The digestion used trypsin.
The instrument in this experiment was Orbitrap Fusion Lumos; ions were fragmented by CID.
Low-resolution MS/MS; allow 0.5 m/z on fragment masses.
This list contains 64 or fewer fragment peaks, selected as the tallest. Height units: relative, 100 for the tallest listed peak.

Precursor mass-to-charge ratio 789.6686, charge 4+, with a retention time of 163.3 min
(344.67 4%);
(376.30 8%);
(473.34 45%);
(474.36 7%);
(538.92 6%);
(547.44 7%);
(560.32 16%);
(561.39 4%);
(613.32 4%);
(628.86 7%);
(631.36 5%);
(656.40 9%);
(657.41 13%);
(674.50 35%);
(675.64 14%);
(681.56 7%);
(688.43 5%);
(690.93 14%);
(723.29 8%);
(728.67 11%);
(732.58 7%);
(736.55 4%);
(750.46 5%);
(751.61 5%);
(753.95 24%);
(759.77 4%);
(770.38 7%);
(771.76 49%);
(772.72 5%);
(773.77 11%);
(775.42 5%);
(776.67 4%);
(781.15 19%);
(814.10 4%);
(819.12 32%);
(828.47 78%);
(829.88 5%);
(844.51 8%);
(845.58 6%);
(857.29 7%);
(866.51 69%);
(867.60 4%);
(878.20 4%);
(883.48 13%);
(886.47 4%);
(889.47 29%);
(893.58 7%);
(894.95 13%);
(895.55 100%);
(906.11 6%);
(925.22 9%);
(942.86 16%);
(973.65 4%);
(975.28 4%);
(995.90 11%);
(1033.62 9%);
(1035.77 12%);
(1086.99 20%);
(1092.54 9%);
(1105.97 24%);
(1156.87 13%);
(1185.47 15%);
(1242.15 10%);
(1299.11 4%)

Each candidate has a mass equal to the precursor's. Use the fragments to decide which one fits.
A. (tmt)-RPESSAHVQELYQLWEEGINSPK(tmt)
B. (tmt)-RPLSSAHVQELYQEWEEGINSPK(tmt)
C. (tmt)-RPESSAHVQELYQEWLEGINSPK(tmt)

(tmt)-RPESSAHVQELYQEWLEGINSPK(tmt), option C.

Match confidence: 99%
Peak identities: 376.30 [y1], 473.34 [y2], 474.36 [y2 isotope], 547.44 [b8++], 560.32 [y3], 561.39 [y3 isotope], 656.40 [y4-H2O], 657.41 [y4-NH3], 674.50 [y4], 675.64 [y4 isotope], 681.56 [b4-H2O], 690.93 [b15+++], 728.67 [b16+++], 732.58 [b11++], 771.76 [b17+++], 828.47 [b19+++], 844.51 [y6], 866.51 [b20+++], 878.20 [b13++], 895.55 [b21+++], 942.86 [b14++], 973.65 [y7], 1035.77 [b15++], 1092.54 [b16++], 1156.87 [b17++], 1185.47 [b18++ or y18++]